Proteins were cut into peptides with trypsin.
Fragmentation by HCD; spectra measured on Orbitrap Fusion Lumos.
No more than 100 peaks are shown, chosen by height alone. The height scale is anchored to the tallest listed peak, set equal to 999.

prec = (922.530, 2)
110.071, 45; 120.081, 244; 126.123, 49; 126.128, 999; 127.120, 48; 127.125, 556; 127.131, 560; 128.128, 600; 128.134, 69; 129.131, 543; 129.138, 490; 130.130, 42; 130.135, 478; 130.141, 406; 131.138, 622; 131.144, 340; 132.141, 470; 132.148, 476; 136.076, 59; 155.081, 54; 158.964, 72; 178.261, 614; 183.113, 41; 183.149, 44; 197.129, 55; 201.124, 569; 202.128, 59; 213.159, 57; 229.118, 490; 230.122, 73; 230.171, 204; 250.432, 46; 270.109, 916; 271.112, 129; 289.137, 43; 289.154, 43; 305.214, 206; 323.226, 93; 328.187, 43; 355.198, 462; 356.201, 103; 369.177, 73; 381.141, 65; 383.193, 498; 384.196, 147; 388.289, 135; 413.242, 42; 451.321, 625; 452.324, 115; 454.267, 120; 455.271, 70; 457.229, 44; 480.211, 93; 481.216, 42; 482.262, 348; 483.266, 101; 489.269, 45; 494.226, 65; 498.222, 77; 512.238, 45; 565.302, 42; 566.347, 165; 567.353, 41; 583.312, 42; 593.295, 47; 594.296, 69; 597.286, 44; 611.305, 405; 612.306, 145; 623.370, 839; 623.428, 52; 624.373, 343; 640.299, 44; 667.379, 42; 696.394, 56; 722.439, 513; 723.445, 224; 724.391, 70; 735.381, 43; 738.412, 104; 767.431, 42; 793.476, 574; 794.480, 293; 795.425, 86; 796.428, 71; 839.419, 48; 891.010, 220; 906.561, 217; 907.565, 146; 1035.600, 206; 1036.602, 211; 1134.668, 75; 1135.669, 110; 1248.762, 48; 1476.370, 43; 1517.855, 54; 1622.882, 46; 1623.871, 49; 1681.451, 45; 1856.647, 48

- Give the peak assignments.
  y1	451.321
y2	566.347
y3	623.370
y4	722.439
y5	793.476
y6	906.561
y7	1035.600
y8	1134.668
b2	229.118
b3	328.187
b5	482.262
b6	597.286
a2	201.124
a5	454.267
internal PGD	270.109
internal VPGD	369.177
internal PGDI	383.193
internal VEIA	413.242
internal DIVE	457.229
internal PGDIVE	611.305
tag ion	305.214
tag reporter	126.123
tag reporter	126.128
tag reporter	127.120
tag reporter	127.125
tag reporter	127.131
tag reporter	128.128
tag reporter	128.134
tag reporter	129.131
tag reporter	129.138
tag reporter	130.130
tag reporter	130.135
tag reporter	130.141
tag reporter	131.138
tag reporter	131.144
tag reporter	132.141
tag reporter	132.148
a2 iso1	202.128
b2 iso1	230.122
internal PGD iso1	271.112
internal PGDI iso1	384.196
y1 iso1	452.324
a5 iso1	455.271
b5 iso1	483.266
y2 iso1	567.353
internal PGDIVE iso1	612.306
y3 iso1	624.373
y4 iso1	723.445
y5 iso1	794.480
y6 iso1	907.565
y7 iso1	1036.602

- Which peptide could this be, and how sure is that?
  * DIVPGDIVEIAVGDK(+304.21) (prob. 0.90)

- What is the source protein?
  Sarcoplasmic/endoplasmic reticulum calcium ATPase 2 (Atp2a2, O55143), residues 144 to 158.

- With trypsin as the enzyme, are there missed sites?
  Missed sites: 0.

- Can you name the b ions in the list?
  b2, b3, b5 and b6.

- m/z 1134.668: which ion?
  m/z 1134.668 represents y8, namely the last 8 residues (VEIAVGDK), charge 1+.